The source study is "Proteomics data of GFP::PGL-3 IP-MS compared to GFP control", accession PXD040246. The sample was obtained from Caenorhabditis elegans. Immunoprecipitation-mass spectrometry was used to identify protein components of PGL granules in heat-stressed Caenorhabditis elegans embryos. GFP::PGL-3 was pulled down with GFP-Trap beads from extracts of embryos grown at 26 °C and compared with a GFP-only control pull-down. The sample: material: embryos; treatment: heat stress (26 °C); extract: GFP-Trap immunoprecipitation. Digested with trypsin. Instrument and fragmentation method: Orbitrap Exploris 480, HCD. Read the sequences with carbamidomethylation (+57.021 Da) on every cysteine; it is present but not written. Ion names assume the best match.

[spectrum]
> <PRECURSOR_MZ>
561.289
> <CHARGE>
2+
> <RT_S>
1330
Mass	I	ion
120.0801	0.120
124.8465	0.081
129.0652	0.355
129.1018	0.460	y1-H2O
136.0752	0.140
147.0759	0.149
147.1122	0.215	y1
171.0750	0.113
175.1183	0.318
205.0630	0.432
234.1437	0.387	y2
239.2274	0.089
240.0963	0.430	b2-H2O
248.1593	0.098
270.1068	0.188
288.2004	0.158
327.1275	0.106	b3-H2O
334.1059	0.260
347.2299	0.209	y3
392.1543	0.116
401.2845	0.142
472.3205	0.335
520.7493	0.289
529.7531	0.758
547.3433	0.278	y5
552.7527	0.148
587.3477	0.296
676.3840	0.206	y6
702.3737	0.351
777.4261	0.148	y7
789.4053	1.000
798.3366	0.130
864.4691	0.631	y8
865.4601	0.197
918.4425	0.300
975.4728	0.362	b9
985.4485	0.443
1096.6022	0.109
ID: EQSTESLLSK (high)
PTMs: none; Monoisotopic mass: 1120.5612 Da; Explained intensity: 33%; Bond coverage: 7 of 9; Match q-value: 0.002; Protein: Protein melted homolog (K10B4.3, O17237); Position in protein: 389-398; Organism: Caenorhabditis elegans